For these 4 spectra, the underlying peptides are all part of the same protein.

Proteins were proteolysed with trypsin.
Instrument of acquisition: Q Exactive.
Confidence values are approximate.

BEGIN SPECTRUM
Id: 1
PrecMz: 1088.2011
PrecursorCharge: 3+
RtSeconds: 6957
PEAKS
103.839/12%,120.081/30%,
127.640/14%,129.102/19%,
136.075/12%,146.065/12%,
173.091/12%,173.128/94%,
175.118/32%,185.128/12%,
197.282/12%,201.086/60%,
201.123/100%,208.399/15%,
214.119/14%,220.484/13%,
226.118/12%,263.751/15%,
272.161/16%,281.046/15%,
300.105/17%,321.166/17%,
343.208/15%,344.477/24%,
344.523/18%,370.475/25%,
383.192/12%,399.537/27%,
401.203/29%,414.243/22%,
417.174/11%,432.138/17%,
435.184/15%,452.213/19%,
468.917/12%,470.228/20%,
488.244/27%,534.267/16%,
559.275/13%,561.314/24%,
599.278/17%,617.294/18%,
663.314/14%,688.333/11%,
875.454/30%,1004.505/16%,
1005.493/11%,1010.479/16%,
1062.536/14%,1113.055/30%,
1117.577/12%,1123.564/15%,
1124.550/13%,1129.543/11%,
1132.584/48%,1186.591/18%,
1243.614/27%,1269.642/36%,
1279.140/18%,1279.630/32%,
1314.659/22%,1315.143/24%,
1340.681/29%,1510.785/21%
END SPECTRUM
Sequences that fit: {"SLAESFAANFTAELDNAGLAHGTVQWFAAPR": "very high, 99%"}
Ions assigned:
- y1, 175.118
- y3, 343.208
- y4, 414.243
- y5, 561.314
- y7, 875.454
- y10, 1132.584
- y11, 1269.642
- y12, 1340.681
- y14, 1510.785
- y20^2, 1062.536
- y21^2, 1113.055
- y22^2, 1186.591
- y23^2, 1243.614
- y24^2, 1279.140
- y25^2, 1314.659
- b2, 201.123
- b3, 272.161
- b4, 401.203
- b4-H2O, 383.192
- b5-H2O, 470.228
- b6-H2O, 617.294
- b7-H2O, 688.333
- a2, 173.128
- int TA, 173.091
- int LA, 185.128
- int AE, 201.086
- int AESF, 435.184
- Imm-F, 120.081

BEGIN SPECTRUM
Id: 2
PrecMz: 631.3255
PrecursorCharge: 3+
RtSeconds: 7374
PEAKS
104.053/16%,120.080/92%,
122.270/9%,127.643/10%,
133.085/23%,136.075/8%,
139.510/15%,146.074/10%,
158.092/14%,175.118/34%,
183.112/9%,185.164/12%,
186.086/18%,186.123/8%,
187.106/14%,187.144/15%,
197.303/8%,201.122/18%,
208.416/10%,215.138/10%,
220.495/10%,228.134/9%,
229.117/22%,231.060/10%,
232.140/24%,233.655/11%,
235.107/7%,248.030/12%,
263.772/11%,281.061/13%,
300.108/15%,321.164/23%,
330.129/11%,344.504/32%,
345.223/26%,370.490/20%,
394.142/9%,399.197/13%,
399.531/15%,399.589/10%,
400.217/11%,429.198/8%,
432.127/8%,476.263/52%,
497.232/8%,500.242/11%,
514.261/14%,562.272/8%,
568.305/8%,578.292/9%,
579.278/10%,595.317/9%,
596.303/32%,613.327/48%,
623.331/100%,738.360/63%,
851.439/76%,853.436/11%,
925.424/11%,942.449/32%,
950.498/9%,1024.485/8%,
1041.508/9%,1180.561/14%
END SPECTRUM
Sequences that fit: {"LTNANVVDDVIDFMLGR": "very high, 99%"}
Ions assigned:
- y1, 175.118
- y2, 232.140
- y3, 345.223
- y4, 476.263
- y5, 623.331
- y6, 738.360
- y7, 851.439
- y10, 1180.561
- b2, 215.138
- b4, 400.217
- b5, 514.261
- b6, 613.327
- b9, 942.449
- b10, 1041.508
- y1-NH3, 158.092
- b5-NH3, 497.232
- b6-H2O, 595.317
- b6-NH3, 596.303
- b9-NH3, 925.424
- b10-NH3, 1024.485
- a2, 187.144
- int NA, 186.086
- int ID-CO, 201.122
- int ID, 229.117
- int DD, 231.060
- int VDD, 330.129
- int DFM, 394.142
- int NANV, 399.197
- int VVDD, 429.198
- Imm-M, 104.053
- Imm-F, 120.080

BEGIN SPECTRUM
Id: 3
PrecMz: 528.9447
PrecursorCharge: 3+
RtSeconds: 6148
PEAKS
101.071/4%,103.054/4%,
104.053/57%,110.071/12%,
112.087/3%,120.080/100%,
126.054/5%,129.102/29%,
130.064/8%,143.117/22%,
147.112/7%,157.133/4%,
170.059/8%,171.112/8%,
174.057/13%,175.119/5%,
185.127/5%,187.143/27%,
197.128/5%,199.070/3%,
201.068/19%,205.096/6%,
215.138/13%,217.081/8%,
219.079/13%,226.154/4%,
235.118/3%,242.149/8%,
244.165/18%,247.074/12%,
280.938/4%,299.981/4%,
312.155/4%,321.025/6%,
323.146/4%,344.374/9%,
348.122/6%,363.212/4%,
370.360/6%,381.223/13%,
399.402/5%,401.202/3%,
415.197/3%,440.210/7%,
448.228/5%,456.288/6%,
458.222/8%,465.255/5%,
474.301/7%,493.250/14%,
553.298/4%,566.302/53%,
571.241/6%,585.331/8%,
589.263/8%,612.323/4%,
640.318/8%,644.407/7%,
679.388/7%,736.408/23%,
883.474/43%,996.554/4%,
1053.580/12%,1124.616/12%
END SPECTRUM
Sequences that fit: {"MDTLAGIFGIGQHPK": "very high, 99%"}
Ions assigned:
- y1, 147.112
- y2, 244.165
- y3, 381.223
- y5, 566.302
- y6, 679.388
- y7, 736.408
- y8, 883.474
- y9, 996.554
- y10, 1053.580
- y11, 1124.616
- b2, 247.074
- b3, 348.122
- b6, 589.263
- y1-H2O, 129.102
- y2-H2O, 226.154
- y3-H2O, 363.212
- a2, 219.079
- int GI-CO, 143.117
- int LA-CO, 157.133
- int GI, 171.112
- int LA, 185.127
- int TL-CO, 187.143
- int TL-H2O, 197.128
- int DT-H2O, 199.070
- int FG, 205.096
- int TL, 215.138
- int DT, 217.081
- int HP, 235.118
- int LAG, 242.149
- int GQH, 323.146
- int DTLA, 401.202
- Imm-Q, 101.071
- Imm-M, 104.053
- Imm-H, 110.071
- Imm-F, 120.080

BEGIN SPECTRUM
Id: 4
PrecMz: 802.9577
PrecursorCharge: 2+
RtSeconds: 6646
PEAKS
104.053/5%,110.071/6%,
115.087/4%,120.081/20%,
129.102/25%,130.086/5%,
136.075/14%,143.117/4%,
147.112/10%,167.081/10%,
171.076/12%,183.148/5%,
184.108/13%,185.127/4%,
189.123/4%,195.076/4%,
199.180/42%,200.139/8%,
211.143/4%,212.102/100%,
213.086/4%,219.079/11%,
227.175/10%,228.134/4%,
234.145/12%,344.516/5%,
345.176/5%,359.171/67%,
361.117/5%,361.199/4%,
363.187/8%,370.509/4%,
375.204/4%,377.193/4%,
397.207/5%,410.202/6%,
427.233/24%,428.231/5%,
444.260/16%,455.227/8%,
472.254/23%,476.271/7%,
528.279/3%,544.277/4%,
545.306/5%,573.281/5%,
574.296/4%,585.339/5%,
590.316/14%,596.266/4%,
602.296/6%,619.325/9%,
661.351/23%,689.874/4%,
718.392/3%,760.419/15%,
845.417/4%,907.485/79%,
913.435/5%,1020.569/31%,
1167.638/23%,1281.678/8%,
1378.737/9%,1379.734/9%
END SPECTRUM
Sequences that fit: {"LLPNFIFVANIESK": "very high, 99%"}
Ions assigned:
- y1, 147.112
- y2, 234.145
- y3, 363.187
- y4, 476.271
- y5, 590.316
- y6, 661.351
- y7, 760.419
- y8, 907.485
- y9, 1020.569
- y10, 1167.638
- y11, 1281.678
- y12, 1378.737
- y12^2, 689.874
- b2, 227.175
- b5, 585.339
- y1-H2O, 129.102
- y1-NH3, 130.086
- y3-H2O, 345.176
- y5-NH3, 573.281
- a2, 199.180
- int LP-CO, 183.148
- int PN-CO, 184.108
- int NI-CO, 200.139
- int LP, 211.143
- int PN, 212.102
- int NI, 228.134
- int PNF, 359.171
- int NFI, 375.204
- int LPNF, 472.254
- int PNFIF, 619.325
- int PNFIFV, 718.392
- Imm-F, 120.081
- y12 M+1, 1379.734

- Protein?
  Glycine--tRNA ligase beta subunit (glyS, P67031, Escherichia coli).

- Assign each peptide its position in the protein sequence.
  SLAESFAANFTAELDNAGLAHGTVQWFAAPR (22-52), LLPNFIFVANIESK (297-310), MDTLAGIFGIGQHPK (458-472), LTNANVVDDVIDFMLGR (515-531).

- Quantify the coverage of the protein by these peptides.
  The protein has 689 residues and they cover 77 of them (11%).